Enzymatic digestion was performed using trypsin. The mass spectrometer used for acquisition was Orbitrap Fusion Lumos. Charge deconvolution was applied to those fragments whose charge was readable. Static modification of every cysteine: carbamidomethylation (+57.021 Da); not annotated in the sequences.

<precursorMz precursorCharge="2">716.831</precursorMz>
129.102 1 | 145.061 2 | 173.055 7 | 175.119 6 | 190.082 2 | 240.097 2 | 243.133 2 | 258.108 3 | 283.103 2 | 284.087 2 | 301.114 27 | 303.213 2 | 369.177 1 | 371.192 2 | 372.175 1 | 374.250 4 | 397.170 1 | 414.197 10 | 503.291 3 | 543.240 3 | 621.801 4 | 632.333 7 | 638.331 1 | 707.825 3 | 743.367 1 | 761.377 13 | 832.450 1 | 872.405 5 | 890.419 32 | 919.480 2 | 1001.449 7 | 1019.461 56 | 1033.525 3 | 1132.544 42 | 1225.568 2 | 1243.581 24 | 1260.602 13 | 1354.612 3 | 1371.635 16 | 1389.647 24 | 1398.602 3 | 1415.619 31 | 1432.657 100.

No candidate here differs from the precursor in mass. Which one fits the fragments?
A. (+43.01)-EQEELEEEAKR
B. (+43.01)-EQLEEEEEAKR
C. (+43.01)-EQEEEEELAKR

B, i.e. (+43.01)-EQLEEEEEAKR. How many b and y ions match? 10 for A, 14 for B and 7 for C.

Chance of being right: 0.90
Fragment ions:
a1 145.061
b1 173.055
y1 175.119
internal-LE 243.133
b2-H2O 283.103
b2-NH3 284.087
b2 301.114
y2 303.213
internal-QLE 371.192
internal-LEE 372.175
y3 374.250
b3-NH3 397.170
b3 414.197
y4 503.291
b4 543.240
y10-H2O 2+ 621.801
y5 632.333
prec-H2O 2+ 707.825
y6-H2O 743.367
y6 761.377
y7-H2O 872.405
y7 890.419
y8-H2O 1001.449
y8 1019.461
y9 1132.544
y10-NH3 1243.581
y10 1260.602
prec 1432.657